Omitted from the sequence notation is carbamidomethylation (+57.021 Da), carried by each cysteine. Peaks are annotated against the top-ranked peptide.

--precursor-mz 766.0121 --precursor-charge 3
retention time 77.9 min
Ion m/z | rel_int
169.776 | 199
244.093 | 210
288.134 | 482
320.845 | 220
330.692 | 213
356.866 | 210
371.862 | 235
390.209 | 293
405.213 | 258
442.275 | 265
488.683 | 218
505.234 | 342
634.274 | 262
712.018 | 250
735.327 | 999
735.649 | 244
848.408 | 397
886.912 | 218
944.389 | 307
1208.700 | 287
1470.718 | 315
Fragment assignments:
y(3) 390.209
y(4) 505.234
y(5) 634.274
y(6) 735.327
y(7) 848.408
b(4) 405.213
b(3)-18 288.134
int. DQ 244.093
Assignment: ASFVVEDQGEEEQLTEDQSR
Confidence: very likely, 90%
Modified residues: none | Calculated mass: 2295.0139 Da | Precursor error: +0.3 ppm | Bond coverage: 6 of 19 | Protein: DDRGK domain-containing protein 1 (DDRGK1, A0A671U8C8) | Precursor neutral mass: 2295.014 Da

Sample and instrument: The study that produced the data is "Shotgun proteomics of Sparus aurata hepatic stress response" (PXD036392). Sample: Sparus aurata. Sample details: material: liver; trial: overcrowding; time: 54 days. Proteins were subjected to digestion with trypsin. Run on Q Exactive.